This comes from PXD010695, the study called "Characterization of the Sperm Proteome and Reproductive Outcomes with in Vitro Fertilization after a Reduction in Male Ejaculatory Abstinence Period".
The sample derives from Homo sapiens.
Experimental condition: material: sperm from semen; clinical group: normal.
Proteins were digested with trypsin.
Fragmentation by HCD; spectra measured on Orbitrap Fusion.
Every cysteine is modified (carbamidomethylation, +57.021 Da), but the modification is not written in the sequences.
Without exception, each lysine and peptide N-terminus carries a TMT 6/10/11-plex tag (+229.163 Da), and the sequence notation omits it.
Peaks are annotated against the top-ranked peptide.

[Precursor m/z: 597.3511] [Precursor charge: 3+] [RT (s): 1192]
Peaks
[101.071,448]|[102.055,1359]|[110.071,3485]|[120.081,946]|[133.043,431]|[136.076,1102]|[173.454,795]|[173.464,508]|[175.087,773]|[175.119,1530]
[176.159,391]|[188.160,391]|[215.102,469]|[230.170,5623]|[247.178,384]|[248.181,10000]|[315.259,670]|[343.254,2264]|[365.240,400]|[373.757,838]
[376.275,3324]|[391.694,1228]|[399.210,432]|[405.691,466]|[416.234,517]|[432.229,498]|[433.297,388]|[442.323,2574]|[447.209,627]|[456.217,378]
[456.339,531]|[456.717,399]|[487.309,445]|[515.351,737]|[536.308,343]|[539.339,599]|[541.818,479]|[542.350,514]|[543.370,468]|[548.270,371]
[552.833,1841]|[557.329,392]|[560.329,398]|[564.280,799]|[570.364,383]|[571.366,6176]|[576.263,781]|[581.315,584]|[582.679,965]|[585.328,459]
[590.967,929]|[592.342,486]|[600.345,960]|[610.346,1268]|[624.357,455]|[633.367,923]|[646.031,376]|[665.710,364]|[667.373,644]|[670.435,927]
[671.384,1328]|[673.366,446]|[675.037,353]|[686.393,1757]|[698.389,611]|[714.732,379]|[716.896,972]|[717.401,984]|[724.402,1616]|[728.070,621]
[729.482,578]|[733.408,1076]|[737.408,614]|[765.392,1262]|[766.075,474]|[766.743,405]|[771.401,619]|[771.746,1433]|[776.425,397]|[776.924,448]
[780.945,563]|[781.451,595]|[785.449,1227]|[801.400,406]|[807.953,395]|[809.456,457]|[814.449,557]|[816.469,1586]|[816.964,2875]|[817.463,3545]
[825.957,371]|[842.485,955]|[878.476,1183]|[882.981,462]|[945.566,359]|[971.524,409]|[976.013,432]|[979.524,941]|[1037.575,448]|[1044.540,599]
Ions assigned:
* 376.275 = y1
* 373.757 = y4²⁺
* 552.833 = y7²⁺
* 610.346 = y8²⁺
* 724.402 = y10²⁺
* 343.254 = b1
* 456.339 = b2
* 571.366 = b3
* 686.393 = b4
* 814.449 = b5
* 1044.540 = b7
* 515.351 = y2-NH3
* 729.482 = y4-NH3
* 365.240 = y4-NH3²⁺
* 315.259 = a1
* 543.370 = a3
* 101.071 = imm. Q
* 102.055 = imm. E
* 230.170 = cleaved tag
Peptide matches:
1. IIDDQTETIRK - almost certain, 99%
Modified residues: only the fixed ones; Molecular formula: C72[13C]8H138N18[15N]2O25; Precursor mass error: -2.0 ppm; Protein: Leucine-rich repeat and coiled-coil domain-containing protein 1 (LRRCC1, Q9C099); Taxon: Homo sapiens; Precursor neutral mass: 1789.031 Da